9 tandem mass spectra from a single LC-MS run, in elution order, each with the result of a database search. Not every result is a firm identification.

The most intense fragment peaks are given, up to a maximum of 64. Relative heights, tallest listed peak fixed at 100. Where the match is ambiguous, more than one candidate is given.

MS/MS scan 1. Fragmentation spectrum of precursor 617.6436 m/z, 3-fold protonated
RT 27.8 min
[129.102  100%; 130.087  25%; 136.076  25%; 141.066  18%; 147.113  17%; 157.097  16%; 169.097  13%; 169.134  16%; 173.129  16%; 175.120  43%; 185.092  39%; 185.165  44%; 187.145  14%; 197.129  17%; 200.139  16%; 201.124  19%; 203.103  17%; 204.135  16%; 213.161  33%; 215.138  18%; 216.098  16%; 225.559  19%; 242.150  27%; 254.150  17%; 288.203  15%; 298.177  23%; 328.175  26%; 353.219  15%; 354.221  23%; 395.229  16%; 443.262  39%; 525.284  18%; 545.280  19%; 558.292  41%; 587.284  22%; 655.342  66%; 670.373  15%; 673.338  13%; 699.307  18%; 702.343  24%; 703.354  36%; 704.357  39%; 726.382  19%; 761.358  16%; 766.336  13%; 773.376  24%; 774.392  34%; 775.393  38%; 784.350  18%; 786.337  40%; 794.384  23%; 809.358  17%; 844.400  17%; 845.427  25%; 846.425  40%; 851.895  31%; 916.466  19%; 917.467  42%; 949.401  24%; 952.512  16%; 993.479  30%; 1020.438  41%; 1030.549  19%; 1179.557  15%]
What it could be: {"ITEEGAGGSPPVTPN(deam)GPAAK": 0.90}
Error: +1.7 ppm
Intensity explained: 30%
Cleavages seen: 7 of 19
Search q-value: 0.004
Neutral mass: 1849.909 Da
Peak labels: y(1) 147.113 | y(5) 443.262 | y(6) 558.292 | y(7) 655.342 | y(7)(2+) 328.175 | y(10) 952.512 | y(11)(2+) 525.284 | b(2) 215.138 | y(1)-H2O 129.102 | y(1)-NH3 130.087 | y(2)-H2O 200.139 | y(2)-NH3 201.124 | b(2)-H2O 197.129 | b(9)-H2O 784.350 | a(2) 187.145 | PVT internal 298.177 | PPVT internal 395.229

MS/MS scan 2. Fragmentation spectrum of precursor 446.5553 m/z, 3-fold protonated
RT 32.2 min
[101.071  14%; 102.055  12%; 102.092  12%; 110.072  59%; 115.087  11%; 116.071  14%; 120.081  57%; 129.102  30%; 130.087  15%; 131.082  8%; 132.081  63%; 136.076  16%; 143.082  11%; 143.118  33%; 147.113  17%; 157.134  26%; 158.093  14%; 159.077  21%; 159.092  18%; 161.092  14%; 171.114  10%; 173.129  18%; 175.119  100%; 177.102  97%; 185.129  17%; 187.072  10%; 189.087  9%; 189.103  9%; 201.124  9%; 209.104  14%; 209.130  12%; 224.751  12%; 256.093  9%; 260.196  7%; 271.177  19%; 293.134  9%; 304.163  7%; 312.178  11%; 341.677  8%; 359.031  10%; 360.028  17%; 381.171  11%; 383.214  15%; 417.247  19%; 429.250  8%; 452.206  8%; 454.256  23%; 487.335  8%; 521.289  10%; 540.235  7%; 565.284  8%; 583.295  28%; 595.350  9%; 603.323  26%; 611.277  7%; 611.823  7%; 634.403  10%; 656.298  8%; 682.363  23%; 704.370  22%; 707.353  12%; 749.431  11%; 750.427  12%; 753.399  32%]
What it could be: {"(cam)-FGWHAVEAAHR": 0.50, "FGWH(cam)AVEAAHR": 0.20}
The site of the modification is ambiguous.
Neutral mass: 1336.644 Da
Peak labels, assuming the first: y(1) 175.119 | y(2) 312.178 | y(3) 383.214 | y(4) 454.256 | y(5) 583.295 | y(6) 682.363 | y(7) 753.399 | b(4)(2+) 293.134 | b(5) 656.298 | y(1)-NH3 158.093 | y(5)-H2O 565.284 | a(1) 177.102 | AA-CO internal 115.087 | AA internal 143.082 | AV-CO internal 143.118 | AV internal 171.114 | HA internal 209.104 | GWH internal 381.171 | GWHA internal 452.206 | immonium E 102.055 | immonium H 110.072 | immonium F 120.081 | immonium W 159.092

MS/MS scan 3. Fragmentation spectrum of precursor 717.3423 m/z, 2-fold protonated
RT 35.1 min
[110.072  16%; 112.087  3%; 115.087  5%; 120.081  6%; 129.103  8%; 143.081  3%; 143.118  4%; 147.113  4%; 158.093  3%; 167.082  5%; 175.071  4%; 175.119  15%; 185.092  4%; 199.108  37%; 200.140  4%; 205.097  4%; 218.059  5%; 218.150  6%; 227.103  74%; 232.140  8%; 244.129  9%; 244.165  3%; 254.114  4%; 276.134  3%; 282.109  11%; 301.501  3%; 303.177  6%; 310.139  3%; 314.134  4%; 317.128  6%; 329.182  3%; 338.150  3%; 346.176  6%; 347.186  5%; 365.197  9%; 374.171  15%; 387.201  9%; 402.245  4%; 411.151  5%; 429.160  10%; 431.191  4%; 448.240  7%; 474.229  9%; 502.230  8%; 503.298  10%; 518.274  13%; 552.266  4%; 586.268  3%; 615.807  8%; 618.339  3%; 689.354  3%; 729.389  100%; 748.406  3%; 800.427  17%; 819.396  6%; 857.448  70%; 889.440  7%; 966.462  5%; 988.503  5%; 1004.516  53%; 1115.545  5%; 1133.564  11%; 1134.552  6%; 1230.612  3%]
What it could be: {"DSPEFGAPETVAGR isolated at M+1": 0.99}
Intensity explained: 74%
Cleavages seen: 11 of 13
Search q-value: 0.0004
Neutral mass: 1432.670 Da (M+1 peak)
Peak labels: y(1) 175.119 | y(2) 232.140 | y(3) 303.177 | y(4) 402.245 | y(5) 503.298 | y(7) 729.389 | y(7)(2+) 365.197 | y(8) 800.427 | y(9) 857.448 | y(10) 1004.516 | y(11) 1133.564 | y(12) 1230.612 | y(12)(2+) 615.807 | b(4) 429.160 | y(1)-NH3 158.093 | y(11)-H2O 1115.545 | b(3)-H2O 282.109 | b(4)-H2O 411.151 | a(2) 175.071 | SP-H2O internal 167.082 | SP internal 185.092 | PE-CO internal 199.108 | FG internal 205.097 | PE internal 227.103 | FGA internal 276.134 | SPE internal 314.134 | TVAG internal 329.182 | PEF internal 374.171 | PEFG internal 431.191 | PEFGA internal 502.230 | immonium R-NH3 112.087 | immonium F 120.081

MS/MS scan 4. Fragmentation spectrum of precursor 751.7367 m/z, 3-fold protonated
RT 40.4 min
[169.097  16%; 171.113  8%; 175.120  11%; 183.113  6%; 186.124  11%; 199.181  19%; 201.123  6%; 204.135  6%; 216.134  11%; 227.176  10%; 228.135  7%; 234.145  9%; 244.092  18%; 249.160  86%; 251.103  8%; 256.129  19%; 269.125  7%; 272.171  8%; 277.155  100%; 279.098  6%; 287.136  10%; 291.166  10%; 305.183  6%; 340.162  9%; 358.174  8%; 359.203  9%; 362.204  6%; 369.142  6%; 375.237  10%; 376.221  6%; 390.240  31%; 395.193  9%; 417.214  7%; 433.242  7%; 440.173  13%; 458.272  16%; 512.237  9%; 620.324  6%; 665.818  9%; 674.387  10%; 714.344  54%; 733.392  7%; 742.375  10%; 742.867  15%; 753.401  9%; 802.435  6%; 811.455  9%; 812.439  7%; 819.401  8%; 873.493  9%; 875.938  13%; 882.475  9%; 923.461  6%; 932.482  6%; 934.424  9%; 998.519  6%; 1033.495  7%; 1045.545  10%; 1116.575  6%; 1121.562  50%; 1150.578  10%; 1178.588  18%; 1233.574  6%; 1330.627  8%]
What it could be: {"YLLISAAGASK(cam)PTAGNAAYAASK": 0.35}
Neutral mass: 2252.188 Da
Peak labels: y(2) 234.145 | y(3) 305.183 | y(4) 376.221 | y(10) 923.461 | y(12) 1121.562 | y(19)(2+) 875.938 | y(20)(2+) 932.482 | b(2) 277.155 | b(3) 390.240 | y(2)-H2O 216.134 | a(2) 249.160 | SAAG internal 287.136

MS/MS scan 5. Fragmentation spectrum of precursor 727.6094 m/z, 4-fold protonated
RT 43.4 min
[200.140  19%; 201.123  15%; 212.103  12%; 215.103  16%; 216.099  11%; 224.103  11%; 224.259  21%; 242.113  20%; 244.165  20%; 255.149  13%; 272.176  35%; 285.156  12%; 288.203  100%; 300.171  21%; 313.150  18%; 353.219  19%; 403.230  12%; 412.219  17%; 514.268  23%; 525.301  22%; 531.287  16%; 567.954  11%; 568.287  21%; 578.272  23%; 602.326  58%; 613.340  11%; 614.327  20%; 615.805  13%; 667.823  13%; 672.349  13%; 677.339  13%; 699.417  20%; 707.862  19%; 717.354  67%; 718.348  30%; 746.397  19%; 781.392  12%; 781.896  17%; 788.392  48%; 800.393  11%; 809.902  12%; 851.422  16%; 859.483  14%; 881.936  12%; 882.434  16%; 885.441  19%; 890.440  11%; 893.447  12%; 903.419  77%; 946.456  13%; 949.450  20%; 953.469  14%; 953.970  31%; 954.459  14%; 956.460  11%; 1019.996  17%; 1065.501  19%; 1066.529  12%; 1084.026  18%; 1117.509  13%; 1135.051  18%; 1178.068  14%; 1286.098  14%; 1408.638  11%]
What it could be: {"WLAKN(deam)GEGVHHIAFGTADVDADAQDIR": 0.90}
Error: +4.7 ppm
Intensity explained: 52%
Cleavages seen: 17 of 26
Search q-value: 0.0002
Neutral mass: 2906.408 Da
Peak labels: y(2) 288.203 | y(3) 403.230 | y(4) 531.287 | y(5) 602.326 | y(6) 717.354 | y(7) 788.392 | y(8) 903.419 | y(10) 1117.509 | b(2) 300.171 | b(5) 614.327 | b(7) 800.393 | b(11)(2+) 615.805 | b(12)(2+) 672.349 | b(13)(2+) 707.862 | b(14)(2+) 781.392 | b(15)(2+) 809.902 | b(18)(2+) 953.469 | y(4)-NH3 514.268 | b(16)-H2O(2+) 851.422 | a(2) 272.176 | AK internal 200.140 | DV internal 215.103 | b(14)(2+)+i 781.896 | b(18)(2+)+i 953.970

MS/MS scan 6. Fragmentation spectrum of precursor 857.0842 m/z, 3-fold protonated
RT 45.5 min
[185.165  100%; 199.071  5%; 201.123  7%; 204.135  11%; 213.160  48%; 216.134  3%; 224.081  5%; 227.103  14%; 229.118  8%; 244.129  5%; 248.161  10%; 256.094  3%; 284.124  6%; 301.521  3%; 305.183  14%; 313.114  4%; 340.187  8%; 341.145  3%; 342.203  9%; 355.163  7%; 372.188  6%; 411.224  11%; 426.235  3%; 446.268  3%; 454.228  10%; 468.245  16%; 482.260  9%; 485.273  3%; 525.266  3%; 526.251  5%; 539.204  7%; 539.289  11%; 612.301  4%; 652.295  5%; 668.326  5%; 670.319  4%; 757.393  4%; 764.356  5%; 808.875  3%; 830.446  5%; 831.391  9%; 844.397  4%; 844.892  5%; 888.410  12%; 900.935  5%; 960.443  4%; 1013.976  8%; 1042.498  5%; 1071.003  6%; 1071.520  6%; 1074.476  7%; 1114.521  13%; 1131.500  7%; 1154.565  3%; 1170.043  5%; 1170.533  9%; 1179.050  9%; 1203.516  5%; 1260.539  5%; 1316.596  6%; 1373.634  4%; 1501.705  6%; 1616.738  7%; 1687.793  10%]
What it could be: {"IVESGGPELADKLENEGYEAYTK(cam)": 0.70}
Neutral mass: 2568.231 Da
Peak labels: y(1) 204.135 | y(2) 305.183 | y(3) 468.245 | y(4) 539.289 | y(5) 668.326 | y(6) 831.391 | y(7) 888.410 | y(9) 1131.500 | y(10) 1260.539 | y(11) 1373.634 | y(12) 1501.705 | y(13) 1616.738 | y(13)(2+) 808.875 | y(14) 1687.793 | y(14)(2+) 844.397 | y(15)(2+) 900.935 | y(17)(2+) 1013.976 | y(18)(2+) 1042.498 | y(19)(2+) 1071.003 | y(20)(2+) 1114.521 | y(21)(2+) 1179.050 | b(2) 213.160 | b(3) 342.203 | y(21)-H2O(2+) 1170.043 | y(21)-NH3(2+) 1170.533 | b(4)-H2O 411.224 | b(6)-H2O 525.266 | a(2) 185.165 | VE-CO internal 201.123 | DK-CO internal 216.134 | PE internal 227.103 | VE internal 229.118 | DK internal 244.129 | GPE internal 284.124 | PEL internal 340.187 | GGPE internal 341.145 | KLEN internal 485.273 | PELAD internal 526.251 | y(14)(2+)+i 844.892

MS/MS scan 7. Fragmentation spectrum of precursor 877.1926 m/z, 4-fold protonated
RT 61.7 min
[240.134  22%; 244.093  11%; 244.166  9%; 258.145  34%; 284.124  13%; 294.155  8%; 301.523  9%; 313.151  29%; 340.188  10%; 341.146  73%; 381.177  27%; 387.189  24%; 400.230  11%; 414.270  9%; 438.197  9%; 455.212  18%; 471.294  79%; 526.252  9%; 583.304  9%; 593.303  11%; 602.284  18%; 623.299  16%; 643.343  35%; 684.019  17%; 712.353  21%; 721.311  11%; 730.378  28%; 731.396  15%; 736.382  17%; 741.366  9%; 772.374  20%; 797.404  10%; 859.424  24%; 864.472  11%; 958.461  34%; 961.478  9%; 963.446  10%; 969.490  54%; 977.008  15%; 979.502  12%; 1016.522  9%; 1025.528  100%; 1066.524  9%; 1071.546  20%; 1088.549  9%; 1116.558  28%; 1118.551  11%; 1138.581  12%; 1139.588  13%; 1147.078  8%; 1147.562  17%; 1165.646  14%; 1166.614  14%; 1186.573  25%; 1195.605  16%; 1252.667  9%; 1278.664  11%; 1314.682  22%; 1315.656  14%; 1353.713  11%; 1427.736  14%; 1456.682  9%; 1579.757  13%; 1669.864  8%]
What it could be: {"(cam)-SIEKPEIDFPGGEPPADLEIKDIWEGDGPVAK": 0.70}
Neutral mass: 3504.741 Da
Peak labels: y(4) 414.270 | y(5) 471.294 | y(7) 643.343 | y(8) 772.374 | y(9) 958.461 | y(10) 1071.546 | y(11) 1186.573 | y(12) 1314.682 | y(13) 1427.736 | y(15) 1669.864 | y(18)(2+) 977.008 | y(19)(2+) 1025.528 | y(19)(3+) 684.019 | y(21)(2+) 1118.551 | y(22)(2+) 1147.078 | y(23)(2+) 1195.605 | y(23)(3+) 797.404 | b(2) 258.145 | b(3) 387.189 | b(6) 741.366 | b(8) 969.490 | b(9) 1116.558 | b(13) 1456.682 | y(19)-H2O(2+) 1016.522 | b(2)-H2O 240.134 | GGE internal 244.093 | GEP internal 284.124 | PEI internal 340.188 | PGGE internal 341.146 | GEPP internal 381.177 | PGGEP internal 438.197 | PEID internal 455.212 | PADLE internal 526.252 | PEIDF internal 602.284 | PPADLE internal 623.299

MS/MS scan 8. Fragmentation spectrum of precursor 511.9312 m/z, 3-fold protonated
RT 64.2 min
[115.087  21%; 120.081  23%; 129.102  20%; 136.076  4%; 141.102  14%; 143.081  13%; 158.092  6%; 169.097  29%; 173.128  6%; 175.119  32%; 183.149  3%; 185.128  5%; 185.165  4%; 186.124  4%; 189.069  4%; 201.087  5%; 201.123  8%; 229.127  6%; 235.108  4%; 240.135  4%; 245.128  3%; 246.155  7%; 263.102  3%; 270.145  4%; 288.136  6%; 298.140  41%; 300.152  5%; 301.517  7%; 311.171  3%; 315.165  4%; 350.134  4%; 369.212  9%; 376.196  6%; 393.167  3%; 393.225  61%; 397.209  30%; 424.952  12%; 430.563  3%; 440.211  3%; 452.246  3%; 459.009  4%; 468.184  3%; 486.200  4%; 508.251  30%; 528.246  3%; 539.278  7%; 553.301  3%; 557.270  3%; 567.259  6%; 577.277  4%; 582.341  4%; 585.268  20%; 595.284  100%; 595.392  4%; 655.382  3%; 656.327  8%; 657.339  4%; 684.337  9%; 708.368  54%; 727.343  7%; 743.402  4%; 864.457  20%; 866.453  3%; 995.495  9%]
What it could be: {"AAPAEVMGVISDFAR": 0.99}
Error: +3.9 ppm
Intensity explained: 79%
Cleavages seen: 13 of 14
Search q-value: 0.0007
Neutral mass: 1532.772 Da
Peak labels: y(1) 175.119 | y(2) 246.155 | y(3) 393.225 | y(4) 508.251 | y(5) 595.284 | y(6) 708.368 | y(8) 864.457 | y(9) 995.495 | b(2) 143.081 | b(3) 240.135 | b(4) 311.171 | b(5) 440.211 | b(6) 539.278 | b(8) 727.343 | y(1)-NH3 158.092 | y(2)-NH3 229.127 | y(3)-NH3 376.196 | y(5)-H2O 577.277 | a(2) 115.087 | AP-CO internal 141.102 | AP internal 169.097 | IS-CO internal 173.128 | MG internal 189.069 | AE internal 201.087 | IS internal 201.123 | DF-CO internal 235.108 | DF internal 263.102 | VMG internal 288.136 | PAE internal 298.140 | SDF internal 350.134 | PAEV internal 397.209 | PAEVM internal 528.246 | PAEVMG internal 585.268 | immonium F 120.081

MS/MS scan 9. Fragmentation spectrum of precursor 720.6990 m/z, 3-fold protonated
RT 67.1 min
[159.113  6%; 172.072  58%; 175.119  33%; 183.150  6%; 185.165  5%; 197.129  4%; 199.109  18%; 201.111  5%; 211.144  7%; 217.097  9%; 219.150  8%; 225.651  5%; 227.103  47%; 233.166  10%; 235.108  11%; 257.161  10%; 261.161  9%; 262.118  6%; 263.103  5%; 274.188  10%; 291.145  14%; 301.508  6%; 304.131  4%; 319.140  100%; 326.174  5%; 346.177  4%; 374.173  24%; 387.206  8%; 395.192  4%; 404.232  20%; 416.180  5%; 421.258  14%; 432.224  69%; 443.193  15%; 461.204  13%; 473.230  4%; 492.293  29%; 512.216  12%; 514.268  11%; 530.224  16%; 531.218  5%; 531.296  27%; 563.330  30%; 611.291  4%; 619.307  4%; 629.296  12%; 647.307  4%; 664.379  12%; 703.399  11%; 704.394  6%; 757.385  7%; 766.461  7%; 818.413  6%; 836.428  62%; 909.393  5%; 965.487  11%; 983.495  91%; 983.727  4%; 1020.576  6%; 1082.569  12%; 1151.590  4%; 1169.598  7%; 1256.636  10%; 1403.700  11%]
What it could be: {"(cam)-GGFIVPEFSSVFDGTAAFVR": 0.75}
Neutral mass: 2159.075 Da
Peak labels: y(1) 175.119 | y(2) 274.188 | y(3) 421.258 | y(4) 492.293 | y(5) 563.330 | y(6) 664.379 | y(8) 836.428 | y(9) 983.495 | y(10) 1082.569 | y(11) 1169.598 | y(12) 1256.636 | y(13) 1403.700 | b(2) 172.072 | b(3) 319.140 | b(4) 432.224 | b(5) 531.296 | b(7) 757.385 | y(2)-NH3 257.161 | y(3)-NH3 404.232 | y(8)-H2O 818.413 | y(9)-H2O 965.487 | y(11)-H2O 1151.590 | a(3) 291.145 | VP internal 197.129 | PE-CO internal 199.109 | FS-H2O internal 217.097 | PE internal 227.103 | FI-CO internal 233.166 | FS internal 235.108 | FI internal 261.161 | FD internal 263.103 | VPE internal 326.174 | PEF internal 374.173 | PEFS internal 461.204 | PEFSSV internal 647.307

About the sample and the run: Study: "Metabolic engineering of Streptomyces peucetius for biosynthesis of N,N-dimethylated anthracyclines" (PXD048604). Taxon: Streptomyces peucetius subsp. caesius. The protease used was trypsin. Acquisition details: instrument Q Exactive HF, fragmentation HCD.